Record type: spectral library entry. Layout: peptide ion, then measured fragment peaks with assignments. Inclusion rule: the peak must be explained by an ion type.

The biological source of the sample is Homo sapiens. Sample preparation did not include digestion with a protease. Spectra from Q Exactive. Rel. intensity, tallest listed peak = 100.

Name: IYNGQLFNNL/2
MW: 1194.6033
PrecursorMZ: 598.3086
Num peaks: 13
132.102 15 y1
136.075 100 immonium Y
229.118 14 y2-NH3
246.145 12 y2
249.159 42 a2
277.154 15 b2
300.129 18 int NGQ
343.160 8 y3-NH3
413.214 8 int NGQL
559.248 9 b5-NH3
576.278 11 b5
672.335 7 b6-NH3
689.366 9 b6
Estimated probability: 0.99

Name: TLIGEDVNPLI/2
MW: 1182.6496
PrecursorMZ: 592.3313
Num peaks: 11
84.045 22 immonium E-H2O
86.096 100 immonium L/I
102.055 14 immonium E
132.102 18 y1
187.143 42 a2
197.128 6 b2-H2O
215.139 27 b2
342.239 7 y3
629.307 9 b6
728.372 5 b7
842.419 10 b8
Estimated probability: 0.99